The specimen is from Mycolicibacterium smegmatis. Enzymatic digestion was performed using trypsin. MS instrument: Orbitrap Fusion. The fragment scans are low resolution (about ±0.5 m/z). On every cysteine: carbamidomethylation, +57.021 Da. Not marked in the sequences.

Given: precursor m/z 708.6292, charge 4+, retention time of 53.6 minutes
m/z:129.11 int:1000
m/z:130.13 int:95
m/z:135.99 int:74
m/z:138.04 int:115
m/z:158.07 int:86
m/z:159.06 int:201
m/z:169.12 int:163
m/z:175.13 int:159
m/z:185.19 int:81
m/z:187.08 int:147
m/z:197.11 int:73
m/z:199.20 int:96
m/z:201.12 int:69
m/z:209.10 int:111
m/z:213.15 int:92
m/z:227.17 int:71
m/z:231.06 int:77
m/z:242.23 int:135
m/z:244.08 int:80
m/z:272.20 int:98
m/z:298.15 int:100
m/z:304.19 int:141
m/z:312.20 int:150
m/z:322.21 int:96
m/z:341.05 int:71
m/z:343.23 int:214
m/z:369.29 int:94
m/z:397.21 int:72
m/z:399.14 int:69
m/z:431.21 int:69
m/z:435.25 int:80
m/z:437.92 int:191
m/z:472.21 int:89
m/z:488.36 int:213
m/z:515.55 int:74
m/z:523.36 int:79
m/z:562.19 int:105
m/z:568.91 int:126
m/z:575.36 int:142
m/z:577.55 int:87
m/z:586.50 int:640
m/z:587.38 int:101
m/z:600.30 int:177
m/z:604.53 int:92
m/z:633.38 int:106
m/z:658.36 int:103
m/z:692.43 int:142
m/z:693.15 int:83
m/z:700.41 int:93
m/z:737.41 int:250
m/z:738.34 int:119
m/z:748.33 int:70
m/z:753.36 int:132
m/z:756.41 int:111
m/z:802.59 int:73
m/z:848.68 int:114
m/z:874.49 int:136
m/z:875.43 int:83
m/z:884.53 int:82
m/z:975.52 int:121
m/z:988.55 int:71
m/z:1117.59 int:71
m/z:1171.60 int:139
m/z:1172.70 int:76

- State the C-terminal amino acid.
  R, that is, arginine.

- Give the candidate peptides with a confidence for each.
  {"DAIKFPDVIHALKPDPVTHHQEPAR": "99%"}

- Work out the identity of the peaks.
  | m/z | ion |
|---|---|
| 158.07 | y1-NH3 |
| 159.06 | a2 |
| 169.12 | b2-H2O |
| 175.13 | y1 |
| 187.08 | b2 |
| 272.20 | a3 |
| 343.23 | y3 |
| 369.29 | y6 2+ |
| 437.92 | y7 2+ |
| 472.21 | y4 |
| 488.36 | y8 2+ |
| 568.91 | b10 2+ |
| 575.36 | b5 |
| 586.50 | y10 2+ |
| 600.30 | y5 |
| 604.53 | b11 2+ |
| 692.43 | y12 2+ |
| 737.41 | y6 |
| 738.34 | y6 iso1 |
| 753.36 | y20 3+ |
| 756.41 | y13 2+ |
| 848.68 | y15 2+ |
| 874.49 | y7 |
| 875.43 | y7 iso1 |
| 975.52 | y8 |
| 1171.60 | y10 |
| 1172.70 | y10 iso1 |